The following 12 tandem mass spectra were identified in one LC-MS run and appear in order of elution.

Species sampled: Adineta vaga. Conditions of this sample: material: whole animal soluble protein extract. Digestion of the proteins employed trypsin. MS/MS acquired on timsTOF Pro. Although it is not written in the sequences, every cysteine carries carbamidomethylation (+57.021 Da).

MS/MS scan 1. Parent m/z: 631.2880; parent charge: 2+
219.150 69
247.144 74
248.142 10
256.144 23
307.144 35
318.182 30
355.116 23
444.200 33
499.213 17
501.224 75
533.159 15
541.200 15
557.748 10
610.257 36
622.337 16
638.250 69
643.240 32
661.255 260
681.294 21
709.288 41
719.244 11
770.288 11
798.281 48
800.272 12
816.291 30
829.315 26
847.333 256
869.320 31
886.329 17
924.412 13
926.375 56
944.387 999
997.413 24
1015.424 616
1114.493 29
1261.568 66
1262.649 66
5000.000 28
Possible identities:
* FVAPWCGHCK, firm, 99%
Calculated mass: 1260.5532 Da; Mass error: +6.5 ppm; Measured neutral mass: 1260.561 Da; Order not fixed by the main ion series: C9-K10
Annotation: {"307.144": "y2", "444.200": "y3", "501.224": "y4", "661.255": "y5", "847.333": "y6", "944.387": "y7", "1015.424": "y8", "1114.493": "y9", "557.748": "y9²⁺", "247.144": "b2", "318.182": "b3", "219.150": "a2", "1261.568": "precursor", "355.116": "int CGH", "541.200": "int WCGH", "638.250": "int PWCGH", "798.281": "int PWCGHC"}

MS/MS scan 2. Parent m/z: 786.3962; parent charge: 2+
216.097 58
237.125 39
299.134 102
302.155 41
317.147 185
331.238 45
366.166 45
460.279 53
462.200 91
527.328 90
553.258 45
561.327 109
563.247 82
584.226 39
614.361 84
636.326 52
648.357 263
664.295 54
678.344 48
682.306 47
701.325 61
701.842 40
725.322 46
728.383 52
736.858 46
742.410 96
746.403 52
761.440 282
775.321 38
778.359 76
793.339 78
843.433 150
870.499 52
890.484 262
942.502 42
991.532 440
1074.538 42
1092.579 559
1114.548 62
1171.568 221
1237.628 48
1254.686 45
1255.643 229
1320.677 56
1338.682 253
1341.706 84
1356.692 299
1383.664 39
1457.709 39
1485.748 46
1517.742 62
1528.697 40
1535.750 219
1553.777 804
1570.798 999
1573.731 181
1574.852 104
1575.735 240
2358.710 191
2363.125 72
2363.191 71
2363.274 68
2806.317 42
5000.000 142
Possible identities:
* VAMVGDGVNDSPALAR, good, 90%
Calculated mass: 1570.7773 Da; Mass error: +0.3 ppm; Measured neutral mass: 1570.778 Da; Order not fixed by the main ion series: A2-M3, D6-G7, N9-D10, P12-R16
Annotation: {"527.328": "y5", "614.361": "y6", "843.433": "y8", "942.502": "y9", "1114.548": "y11", "1171.568": "y12", "736.858": "y15²⁺", "302.155": "b3", "1383.664": "y14-H2O"}

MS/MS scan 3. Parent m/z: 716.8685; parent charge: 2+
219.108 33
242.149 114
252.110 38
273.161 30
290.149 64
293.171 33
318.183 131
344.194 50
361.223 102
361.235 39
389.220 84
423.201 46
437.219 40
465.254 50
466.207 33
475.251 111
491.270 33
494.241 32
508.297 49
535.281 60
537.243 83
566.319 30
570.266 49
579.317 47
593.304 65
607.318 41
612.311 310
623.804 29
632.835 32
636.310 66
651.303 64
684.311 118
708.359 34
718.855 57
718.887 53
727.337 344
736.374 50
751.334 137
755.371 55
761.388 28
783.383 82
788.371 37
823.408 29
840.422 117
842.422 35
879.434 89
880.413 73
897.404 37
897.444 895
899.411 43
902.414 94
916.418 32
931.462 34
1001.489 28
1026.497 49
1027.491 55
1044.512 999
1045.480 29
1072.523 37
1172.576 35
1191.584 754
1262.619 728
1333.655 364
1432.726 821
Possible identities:
* VAAFFGLDHNVDK, firm, 99%
Calculated mass: 1431.7147 Da; Mass error: +5.4 ppm; Measured neutral mass: 1431.722 Da; Order not fixed by the main ion series: V11-K13
Annotation: {"475.251": "y4", "612.311": "y5", "727.337": "y6", "840.422": "y7", "897.444": "y8", "1044.512": "y9", "1191.584": "y10", "1262.619": "y11", "1333.655": "y12", "242.149": "b3", "389.220": "b4", "593.304": "b6", "1072.523": "b10", "879.434": "y8-H2O", "880.413": "y8-NH3", "1026.497": "y9-H2O", "1027.491": "y9-NH3", "361.223": "a4", "708.359": "precursor-NH3²⁺", "1432.726": "precursor", "252.110": "int HN", "290.149": "int AAF", "318.183": "int FGL", "423.201": "int AFFG", "437.219": "int AAFF", "465.254": "int FFGL", "466.207": "int DHNV"}

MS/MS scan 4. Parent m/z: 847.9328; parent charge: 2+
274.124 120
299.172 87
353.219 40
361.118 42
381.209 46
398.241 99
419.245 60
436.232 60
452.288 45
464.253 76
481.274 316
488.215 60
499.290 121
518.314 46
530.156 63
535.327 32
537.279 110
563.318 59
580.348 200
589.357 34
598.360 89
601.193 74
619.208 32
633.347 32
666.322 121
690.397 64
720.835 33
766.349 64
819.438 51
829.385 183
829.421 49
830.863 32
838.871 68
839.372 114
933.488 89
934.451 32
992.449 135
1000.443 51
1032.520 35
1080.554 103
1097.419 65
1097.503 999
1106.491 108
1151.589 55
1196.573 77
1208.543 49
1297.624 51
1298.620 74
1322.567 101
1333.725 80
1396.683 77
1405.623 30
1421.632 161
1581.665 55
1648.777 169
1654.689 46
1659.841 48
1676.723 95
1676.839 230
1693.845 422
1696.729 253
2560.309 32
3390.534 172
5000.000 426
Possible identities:
* QAVVTVPAYFNDSQR, good, 90%
Calculated mass: 1693.8424 Da; Mass error: +5.1 ppm; Measured neutral mass: 1693.851 Da; Order not fixed by the main ion series: Q1-V3, A8-Y9, F10-R15
Annotation: {"766.349": "y6", "1000.443": "y8", "1097.503": "y9", "1196.573": "y10", "1297.624": "y11", "1396.683": "y12", "299.172": "b3", "398.241": "b4", "499.290": "b5", "598.360": "b6", "488.215": "y4-NH3", "381.209": "b4-NH3", "481.274": "b5-H2O", "580.348": "b6-H2O", "1298.620": "y11 M+1"}

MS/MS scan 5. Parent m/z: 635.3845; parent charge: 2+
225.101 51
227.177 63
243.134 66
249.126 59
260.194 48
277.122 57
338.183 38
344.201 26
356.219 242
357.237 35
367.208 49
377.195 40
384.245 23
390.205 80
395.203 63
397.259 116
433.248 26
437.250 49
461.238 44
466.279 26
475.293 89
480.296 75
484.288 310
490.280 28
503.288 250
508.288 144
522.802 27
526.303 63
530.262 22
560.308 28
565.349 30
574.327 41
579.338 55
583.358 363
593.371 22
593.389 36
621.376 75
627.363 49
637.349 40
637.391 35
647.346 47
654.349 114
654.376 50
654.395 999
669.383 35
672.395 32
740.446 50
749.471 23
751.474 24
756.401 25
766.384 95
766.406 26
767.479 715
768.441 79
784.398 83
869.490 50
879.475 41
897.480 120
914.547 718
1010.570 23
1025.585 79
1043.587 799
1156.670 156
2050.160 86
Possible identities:
* ILEFIAVSHLK, firm, 99%
Calculated mass: 1268.7493 Da; Mass error: +4.1 ppm; Measured neutral mass: 1268.754 Da; Order not fixed by the main ion series: L10-K11
Annotation: {"260.194": "y2", "397.259": "y3", "484.288": "y4", "583.358": "y5", "654.395": "y6", "767.479": "y7", "384.245": "y7²⁺", "914.547": "y8", "1043.587": "y9", "1156.670": "y10", "227.177": "b2", "356.219": "b3", "503.288": "b4", "1010.570": "b9", "466.279": "y4-H2O", "565.349": "y5-H2O", "749.471": "y7-H2O", "1025.585": "y9-H2O", "475.293": "a4", "225.101": "int SH", "243.134": "int LE", "338.183": "int SHL", "390.205": "int LEF", "395.203": "int AVSH", "437.250": "int VSHL", "461.238": "int EFIA"}

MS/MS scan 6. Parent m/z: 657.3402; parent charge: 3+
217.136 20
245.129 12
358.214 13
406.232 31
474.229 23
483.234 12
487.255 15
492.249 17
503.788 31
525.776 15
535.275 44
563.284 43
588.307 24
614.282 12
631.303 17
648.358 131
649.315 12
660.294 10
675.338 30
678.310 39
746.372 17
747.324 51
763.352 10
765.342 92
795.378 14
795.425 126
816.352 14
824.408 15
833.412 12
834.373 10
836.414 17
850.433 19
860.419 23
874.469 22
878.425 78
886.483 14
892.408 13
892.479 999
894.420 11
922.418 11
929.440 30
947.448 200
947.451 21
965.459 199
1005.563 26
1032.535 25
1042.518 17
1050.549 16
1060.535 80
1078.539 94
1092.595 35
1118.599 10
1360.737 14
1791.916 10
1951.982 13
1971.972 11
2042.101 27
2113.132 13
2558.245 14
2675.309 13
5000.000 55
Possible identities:
* AKEYADSLSIPFLETSAK, firm, 99%
Calculated mass: 1969.0044 Da; Mass error: -2.9 ppm; Measured neutral mass: 1968.999 Da; Order not fixed by the main ion series: A1-Y4, T15-K18
Annotation: {"406.232": "y4", "535.275": "y5", "648.358": "y6", "795.425": "y7", "892.479": "y8", "1005.563": "y9", "1092.595": "y10", "492.249": "b4", "563.284": "b5", "678.310": "b6", "765.342": "b7", "878.425": "b8", "965.459": "b9", "483.234": "b9²⁺", "1078.539": "b10", "588.307": "b11²⁺", "874.469": "y8-H2O", "660.294": "b6-H2O", "860.419": "b8-H2O", "947.448": "b9-H2O", "1060.535": "b10-H2O", "850.433": "a8", "1050.549": "a10", "217.136": "int PF-CO", "245.129": "int PF", "358.214": "int IPF", "487.255": "int PFLE", "675.338": "int PFLETS"}

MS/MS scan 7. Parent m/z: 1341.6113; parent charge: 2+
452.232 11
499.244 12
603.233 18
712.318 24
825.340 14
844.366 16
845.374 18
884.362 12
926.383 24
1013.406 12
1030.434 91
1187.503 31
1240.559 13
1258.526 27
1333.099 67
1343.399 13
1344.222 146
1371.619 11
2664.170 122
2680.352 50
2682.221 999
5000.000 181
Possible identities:
* QLQETEDGEPLALANFTDEEGYGR, good, 90%
Calculated mass: 2681.2093 Da; Mass error: -0.5 ppm; Measured neutral mass: 2681.208 Da; Order not fixed by the main ion series: Q1-E4, T5-D7, G8-E9, P10-L11, N15-F16, D18-E20, G21-R24
Annotation: {"452.232": "y4", "825.340": "y7", "926.383": "y8", "1187.503": "y10", "1258.526": "y11", "1371.619": "y12", "499.244": "b4", "844.366": "b7", "1030.434": "b9", "1240.559": "b11", "712.318": "b6-NH3", "884.362": "b8-NH3", "1013.406": "b9-NH3", "1333.099": "precursor-NH3²⁺", "2682.221": "precursor"}

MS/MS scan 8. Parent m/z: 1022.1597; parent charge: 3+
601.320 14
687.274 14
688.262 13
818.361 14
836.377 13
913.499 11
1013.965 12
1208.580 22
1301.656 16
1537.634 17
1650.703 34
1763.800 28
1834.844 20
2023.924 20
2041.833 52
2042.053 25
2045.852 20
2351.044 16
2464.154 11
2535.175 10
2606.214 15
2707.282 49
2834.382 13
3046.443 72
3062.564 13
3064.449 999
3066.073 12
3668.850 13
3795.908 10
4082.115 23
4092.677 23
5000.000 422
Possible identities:
* NDKPDESSDEEKYLIATSEQAIAAFHR, good, 90%
Calculated mass: 3063.4421 Da; Mass error: +4.9 ppm; Measured neutral mass: 3063.457 Da; Order not fixed by the main ion series: N1-K3, P4-Y13, T17-E19, Q20-A21, F25-R27
Annotation: {"601.320": "y5", "913.499": "y8", "1301.656": "y12", "2707.282": "y24", "1537.634": "b13", "1650.703": "b14", "1763.800": "b15", "1834.844": "b16", "2351.044": "b21", "2464.154": "b22", "2535.175": "b23", "2606.214": "b24", "3064.449": "precursor"}

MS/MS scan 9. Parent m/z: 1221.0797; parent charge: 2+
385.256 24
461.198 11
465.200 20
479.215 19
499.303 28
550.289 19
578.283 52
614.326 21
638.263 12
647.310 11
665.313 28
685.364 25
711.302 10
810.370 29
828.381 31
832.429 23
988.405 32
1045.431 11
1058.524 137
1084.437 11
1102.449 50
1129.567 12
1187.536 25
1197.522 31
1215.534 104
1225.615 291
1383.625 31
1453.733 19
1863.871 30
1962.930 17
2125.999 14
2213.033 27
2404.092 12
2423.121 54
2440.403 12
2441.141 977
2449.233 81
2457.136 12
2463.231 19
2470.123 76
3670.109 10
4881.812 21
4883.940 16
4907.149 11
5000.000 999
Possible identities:
* IDSYVSYCGGLPAPEFADNPLR, firm, 99%
Calculated mass: 2440.1369 Da; Mass error: +3.2 ppm; Measured neutral mass: 2440.145 Da; Order not fixed by the main ion series: I1-D2, P14-E15, P20-R22
Annotation: {"385.256": "y3", "499.303": "y4", "614.326": "y5", "685.364": "y6", "832.429": "y7", "1058.524": "y9", "1129.567": "y10", "1453.733": "y14", "1863.871": "y17", "1962.930": "y18", "2125.999": "y19", "2213.033": "y20", "479.215": "b4", "578.283": "b5", "665.313": "b6", "828.381": "b7", "988.405": "b8", "1045.431": "b9", "1102.449": "b10", "1215.534": "b11", "1383.625": "b13", "461.198": "b4-H2O", "647.310": "b6-H2O", "810.370": "b7-H2O", "1084.437": "b10-H2O", "1197.522": "b11-H2O", "550.289": "a5", "1187.536": "a11", "2441.141": "precursor", "465.200": "int DSYV"}

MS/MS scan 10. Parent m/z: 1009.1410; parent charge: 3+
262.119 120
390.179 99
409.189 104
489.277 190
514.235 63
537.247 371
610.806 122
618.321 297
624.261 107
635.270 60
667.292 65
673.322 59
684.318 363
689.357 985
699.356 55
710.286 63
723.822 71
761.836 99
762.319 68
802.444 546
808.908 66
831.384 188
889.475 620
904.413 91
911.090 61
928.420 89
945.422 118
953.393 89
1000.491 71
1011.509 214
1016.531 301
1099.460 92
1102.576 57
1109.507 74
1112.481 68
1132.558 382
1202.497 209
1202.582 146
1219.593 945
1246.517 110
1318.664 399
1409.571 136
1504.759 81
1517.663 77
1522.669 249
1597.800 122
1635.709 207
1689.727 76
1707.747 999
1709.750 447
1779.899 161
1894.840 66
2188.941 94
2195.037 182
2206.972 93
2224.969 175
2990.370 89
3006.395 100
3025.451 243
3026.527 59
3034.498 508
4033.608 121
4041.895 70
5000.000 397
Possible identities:
* FNFQFFNDGDYLNAVSEQSLAENVTR, good, 90%
Calculated mass: 3024.3890 Da; Mass error: +4.0 ppm; Measured neutral mass: 3024.401 Da; Order not fixed by the main ion series: F1-N2, D8-Q18, N23-R26
Annotation: {"489.277": "y4", "618.321": "y5", "689.357": "y6", "802.444": "y7", "889.475": "y8", "2195.037": "y20", "262.119": "b2", "409.189": "b3", "537.247": "b4", "684.318": "b5", "831.384": "b6", "945.422": "b7", "1000.491": "y9-NH3", "667.292": "b5-NH3", "1099.460": "b9-H2O", "2206.972": "b19-NH3", "390.179": "int NFQ"}

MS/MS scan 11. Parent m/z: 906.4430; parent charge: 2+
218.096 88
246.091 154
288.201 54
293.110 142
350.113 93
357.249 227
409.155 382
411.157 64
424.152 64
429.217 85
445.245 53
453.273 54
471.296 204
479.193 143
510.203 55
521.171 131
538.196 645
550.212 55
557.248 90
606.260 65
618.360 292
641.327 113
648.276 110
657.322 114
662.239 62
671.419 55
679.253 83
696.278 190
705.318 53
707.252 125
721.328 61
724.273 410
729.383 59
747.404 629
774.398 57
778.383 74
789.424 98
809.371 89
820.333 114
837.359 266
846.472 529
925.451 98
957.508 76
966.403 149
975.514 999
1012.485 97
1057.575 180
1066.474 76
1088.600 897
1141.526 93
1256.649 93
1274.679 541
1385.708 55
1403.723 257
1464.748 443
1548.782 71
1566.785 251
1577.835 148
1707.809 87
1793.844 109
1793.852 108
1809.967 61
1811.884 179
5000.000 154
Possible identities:
* NMYEWLEVEFNPLK, firm, 99%
Calculated mass: 1810.8600 Da; Mass error: +6.3 ppm; Measured neutral mass: 1810.871 Da; Order not fixed by the main ion series: N1-M2, P12-K14
Annotation: {"357.249": "y3", "471.296": "y4", "618.360": "y5", "747.404": "y6", "846.472": "y7", "975.514": "y8", "1088.600": "y9", "1274.679": "y10", "1403.723": "y11", "1566.785": "y12", "246.091": "b2", "409.155": "b3", "538.196": "b4", "724.273": "b5", "837.359": "b6", "966.403": "b7", "957.508": "y8-H2O", "1385.708": "y11-H2O", "1548.782": "y12-H2O", "521.171": "b4-NH3", "707.252": "b5-NH3", "820.333": "b6-NH3", "218.096": "a2", "510.203": "a4", "696.278": "a5", "809.371": "a6", "424.152": "int MYE", "479.193": "int YEW"}

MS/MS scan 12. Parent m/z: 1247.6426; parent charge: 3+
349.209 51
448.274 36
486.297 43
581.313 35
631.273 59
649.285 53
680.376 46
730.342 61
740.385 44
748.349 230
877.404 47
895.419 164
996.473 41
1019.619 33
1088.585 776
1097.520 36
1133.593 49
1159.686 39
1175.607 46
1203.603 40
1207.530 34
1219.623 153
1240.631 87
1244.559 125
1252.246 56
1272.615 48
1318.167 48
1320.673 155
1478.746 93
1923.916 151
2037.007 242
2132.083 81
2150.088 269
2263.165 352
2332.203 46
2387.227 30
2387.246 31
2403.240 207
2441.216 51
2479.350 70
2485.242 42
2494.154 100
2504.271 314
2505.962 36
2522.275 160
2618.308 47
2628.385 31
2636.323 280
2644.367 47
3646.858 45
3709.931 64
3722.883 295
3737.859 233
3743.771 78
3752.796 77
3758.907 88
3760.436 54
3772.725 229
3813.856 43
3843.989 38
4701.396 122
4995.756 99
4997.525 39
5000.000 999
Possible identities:
* EQIYDVFTTM(ox)PQNIQVILLSATMPSDVLEVTTK, good, 90%
Calculated mass: 3739.8940 Da; Mass error: +3.2 ppm; Measured neutral mass: 3739.906 Da; Order not fixed by the main ion series: E1-D5, P11-V16, S20-A21, P24-E29, T31-K33
Annotation: {"349.209": "y3", "448.274": "y4", "1088.585": "y10", "1219.623": "y11", "1320.673": "y12", "1478.746": "y14", "2644.367": "y24", "649.285": "b5", "748.349": "b6", "895.419": "b7", "996.473": "b8", "1097.520": "b9", "1244.559": "b10", "1923.916": "b16", "2037.007": "b17", "2150.088": "b18", "2263.165": "b19", "2522.275": "b22", "2479.350": "y23-H2O", "631.273": "b5-H2O", "730.342": "b6-H2O", "877.404": "b7-H2O", "2132.083": "b18-H2O", "2332.203": "b20-H2O", "2403.240": "b21-H2O", "2504.271": "b22-H2O", "2636.323": "b23-NH3", "680.376": "int PQNIQV"}